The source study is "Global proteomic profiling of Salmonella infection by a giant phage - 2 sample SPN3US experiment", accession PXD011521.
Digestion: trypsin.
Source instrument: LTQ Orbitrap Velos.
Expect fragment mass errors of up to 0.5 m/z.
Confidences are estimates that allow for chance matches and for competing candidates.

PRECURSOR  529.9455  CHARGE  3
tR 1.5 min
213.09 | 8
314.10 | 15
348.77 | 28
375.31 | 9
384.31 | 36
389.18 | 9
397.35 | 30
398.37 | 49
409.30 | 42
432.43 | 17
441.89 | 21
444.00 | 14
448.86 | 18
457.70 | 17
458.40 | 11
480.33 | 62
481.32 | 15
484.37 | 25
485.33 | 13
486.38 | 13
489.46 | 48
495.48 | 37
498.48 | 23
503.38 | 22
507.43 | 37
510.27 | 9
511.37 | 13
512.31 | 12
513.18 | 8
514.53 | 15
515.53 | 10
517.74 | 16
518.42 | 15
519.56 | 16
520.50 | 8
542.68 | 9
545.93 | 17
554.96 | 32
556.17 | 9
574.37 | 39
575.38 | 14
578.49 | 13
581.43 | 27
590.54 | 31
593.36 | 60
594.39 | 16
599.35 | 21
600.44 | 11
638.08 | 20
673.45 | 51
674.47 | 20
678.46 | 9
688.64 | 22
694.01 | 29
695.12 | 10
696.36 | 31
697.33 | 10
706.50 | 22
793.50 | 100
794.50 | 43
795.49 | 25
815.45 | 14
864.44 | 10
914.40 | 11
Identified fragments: 409.30 = y_3, 480.33 = y_4, 593.36 = y_5, 706.50 = y_6, 793.50 = y_7, 397.35 = y_7++, 495.48 = y_9++, 638.08 = y_12++, 688.64 = y_13++, 213.09 = b_2, 484.37 = b_5, 599.35 = b_6, 696.36 = b_7, 348.77 = b_7++, 398.37 = b_8++, 441.89 = b_9++, 498.48 = b_10++, 554.96 = b_11++, 590.54 = b_12++, 864.44 = b_9-H2O, 489.46 = b_10-H2O++, 481.32 = y_4 M+1, 594.39 = y_5 M+1, 600.44 = b_6 M+1, 697.33 = b_7 M+1, 794.50 = y_7 M+1
Candidates, best first: {"(+26.02)-DATGIDPVSLIAFDK": "likely"}
Observed mass: 1586.815 Da